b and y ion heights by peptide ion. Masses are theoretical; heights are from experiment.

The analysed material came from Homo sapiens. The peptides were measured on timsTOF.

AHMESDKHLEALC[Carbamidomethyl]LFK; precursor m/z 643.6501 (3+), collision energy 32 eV
209.103 40 b_2
340.144 90 b_3
407.265 51 y_3
468.703 64 b_8²⁺
525.245 73 b_9²⁺
556.218 62 b_5
565.805 96 y_9²⁺
567.296 46 y_4
629.852 90 y_10²⁺
671.245 42 b_6
751.417 39 y_6
761.842 60 b_13²⁺
795.403 66 y_13²⁺
799.340 44 b_7
818.385 100 b_14²⁺
860.923 62 y_14²⁺
880.460 52 y_7
891.919 22 b_15²⁺
993.544 56 y_8

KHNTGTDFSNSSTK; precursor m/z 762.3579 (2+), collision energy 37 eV
380.204 62 b_3
481.252 39 b_4
623.299 83 y_6
754.348 100 b_7
770.368 60 y_7
1043.464 24 y_10
1102.491 50 b_10
1258.555 40 y_12

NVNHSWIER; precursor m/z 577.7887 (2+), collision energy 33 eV
214.119 57 b_2
304.162 80 y_2
417.246 54 y_3
465.220 72 b_4
552.253 66 b_5
603.325 69 y_4
690.357 100 y_5
827.416 83 y_6
941.459 76 y_7

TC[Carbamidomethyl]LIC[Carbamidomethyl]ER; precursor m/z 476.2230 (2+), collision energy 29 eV
262.086 21 b_2
464.192 11 y_3
577.276 96 y_4
648.284 20 b_5
690.360 100 y_5
850.391 21 y_6